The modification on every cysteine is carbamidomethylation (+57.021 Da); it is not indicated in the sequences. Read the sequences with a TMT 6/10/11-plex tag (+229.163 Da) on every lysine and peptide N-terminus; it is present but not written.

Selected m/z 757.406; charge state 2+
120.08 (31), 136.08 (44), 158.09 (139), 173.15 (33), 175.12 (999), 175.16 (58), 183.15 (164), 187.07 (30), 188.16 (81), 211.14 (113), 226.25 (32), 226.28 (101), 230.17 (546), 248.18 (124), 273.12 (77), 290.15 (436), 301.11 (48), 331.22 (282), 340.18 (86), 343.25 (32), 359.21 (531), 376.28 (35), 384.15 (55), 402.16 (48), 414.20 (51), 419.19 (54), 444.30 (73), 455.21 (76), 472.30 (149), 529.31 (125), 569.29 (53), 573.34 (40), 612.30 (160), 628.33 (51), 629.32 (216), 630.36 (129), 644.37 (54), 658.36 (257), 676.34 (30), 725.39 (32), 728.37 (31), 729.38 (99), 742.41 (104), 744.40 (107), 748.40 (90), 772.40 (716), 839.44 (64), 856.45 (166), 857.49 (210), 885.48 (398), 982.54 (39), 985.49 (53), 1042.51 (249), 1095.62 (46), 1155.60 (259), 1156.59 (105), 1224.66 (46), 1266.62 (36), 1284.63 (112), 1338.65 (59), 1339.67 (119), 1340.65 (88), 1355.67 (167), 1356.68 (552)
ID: ELGENLPIEDR, probability 0.99
Mods: only the fixed ones
Molecular formula: C62[13C]4H109N16[15N]O23
Theoretical neutral mass: 1512.7987 Da
Backbone bonds with an ion: 10 of 10
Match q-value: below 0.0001
From protein: Serine/threonine-protein phosphatase 2A 65 kDa regulatory subunit A beta isoform (PPP2R1B, P30154)
Residues: 320-330
Taxon: Homo sapiens
Observed mass: 1512.797 Da
Residues whose order the peaks leave open: none
Ion assignments:
120.08 31 unassigned
136.08 44 unassigned
158.09 139 y1-NH3
173.15 33 unassigned
175.12 999 y1
175.16 58 unassigned
183.15 164 int(LP-CO)
187.07 30 int(GE)
188.16 81 unassigned
211.14 113 int(LP)
226.25 32 unassigned
226.28 101 unassigned
230.17 546 tag ion
248.18 124 unassigned
273.12 77 y2-NH3
290.15 436 y2
301.11 48 int(GEN)
331.22 282 a1
340.18 86 int(PIE)
343.25 32 unassigned
359.21 531 b1
376.28 35 unassigned
384.15 55 unassigned
402.16 48 y3-NH3
414.20 51 int(LGEN)
419.19 54 y3
444.30 73 a2
455.21 76 int(PIED)
472.30 149 unassigned
529.31 125 b3
569.29 53 y10-H2O++
573.34 40 unassigned
612.30 160 y5-NH3
628.33 51 unassigned
629.32 216 y5
630.36 129 unassigned
644.37 54 unassigned
658.36 257 b4
676.34 30 unassigned
725.39 32 y6-NH3
728.37 31 unassigned
729.38 99 unassigned
742.41 104 y6
744.40 107 a5
748.40 90 parent-H2O++
772.40 716 b5
839.44 64 unassigned
856.45 166 y7
857.49 210 a6
885.48 398 b6
982.54 39 b7
985.49 53 y8
1042.51 249 y9
1095.62 46 b8
1155.60 259 y10
1156.59 105 unassigned
1224.66 46 b9
1266.62 36 unassigned
1284.63 112 unassigned
1338.65 59 unassigned
1339.67 119 b10
1340.65 88 unassigned
1355.67 167 unassigned
1356.68 552 unassigned

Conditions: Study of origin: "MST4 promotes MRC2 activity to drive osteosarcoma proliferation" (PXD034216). Biological source: Homo sapiens. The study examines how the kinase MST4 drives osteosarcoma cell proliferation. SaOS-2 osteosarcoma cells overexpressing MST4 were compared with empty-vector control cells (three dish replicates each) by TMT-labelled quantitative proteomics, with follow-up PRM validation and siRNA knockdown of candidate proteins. Recorded for this sample: strain: SaOS-2; material: osteosarcoma cells; tmt mix: MST4 overexpression and empty vector control, three replicates each. The protein sample was treated with trypsin for digestion. Fragmentation was carried out by HCD, with Orbitrap Fusion as the instrument.